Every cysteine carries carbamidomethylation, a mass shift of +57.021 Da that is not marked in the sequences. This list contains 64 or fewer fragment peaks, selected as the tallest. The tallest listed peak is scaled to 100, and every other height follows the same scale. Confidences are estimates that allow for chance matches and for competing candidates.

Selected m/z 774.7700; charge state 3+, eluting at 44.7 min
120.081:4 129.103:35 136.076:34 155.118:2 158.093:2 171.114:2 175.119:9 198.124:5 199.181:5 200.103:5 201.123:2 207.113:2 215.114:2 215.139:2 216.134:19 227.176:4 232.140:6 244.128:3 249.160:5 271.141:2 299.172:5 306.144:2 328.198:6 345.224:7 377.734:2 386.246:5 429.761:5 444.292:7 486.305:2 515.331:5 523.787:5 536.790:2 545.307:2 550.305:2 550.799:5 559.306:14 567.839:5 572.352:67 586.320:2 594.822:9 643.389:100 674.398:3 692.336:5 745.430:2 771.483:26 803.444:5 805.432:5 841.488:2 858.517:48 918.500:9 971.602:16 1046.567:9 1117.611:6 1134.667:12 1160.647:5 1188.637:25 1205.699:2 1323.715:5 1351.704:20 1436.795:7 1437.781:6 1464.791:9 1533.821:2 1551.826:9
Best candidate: SGVEYRLLQAAYLSKAGAVLGR
Estimated confidence: confident
Modified residues: none
Chemical formula: C104H172N30O30
Precursor mass error: +1.1 ppm
Explained intensity: 88%
Bond coverage: 17 of 21
Measured neutral mass: 2321.288 Da
Order taken from the database: S1-V3, E4-R6
Ion assignments: [(136.076, "imm(Y)"), (158.093, "y1-NH3"), (171.114, "AV internal"), (175.119, "y1"), (199.181, "LL-CO internal"), (200.103, "QA internal"), (201.123, "LS internal"), (215.114, "y2-NH3"), (216.134, "a3"), (227.176, "LL internal"), (232.140, "y2"), (244.128, "b3"), (271.141, "QAA internal"), (299.172, "AGAV internal"), (306.144, "AAY internal"), (328.198, "y3-NH3"), (345.224, "y3"), (377.734, "y8-NH3(2+)"), (386.246, "y8(2+)"), (429.761, "y9(2+)"), (444.292, "y4"), (486.305, "y10(2+)"), (515.331, "y5"), (523.787, "b9(2+)"), (550.305, "b10-H2O(2+)"), (550.799, "b10-NH3(2+)"), (559.306, "b10(2+)"), (567.839, "y11(2+)"), (572.352, "y6"), (594.822, "b11(2+)"), (643.389, "y7"), (692.336, "b6"), (771.483, "y8"), (805.432, "b7"), (841.488, "y9-NH3"), (858.517, "y9"), (918.500, "b8"), (971.602, "y10"), (1046.567, "b9"), (1117.611, "b10"), (1134.667, "y11"), (1160.647, "a11"), (1188.637, "b11"), (1205.699, "y12"), (1323.715, "a12"), (1351.704, "b12"), (1436.795, "a13"), (1464.791, "b13"), (1533.821, "b14-H2O"), (1551.826, "b14")]

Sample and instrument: Origin (species): Homo sapiens. The digestion used trypsin. Fragmentation used: HCD.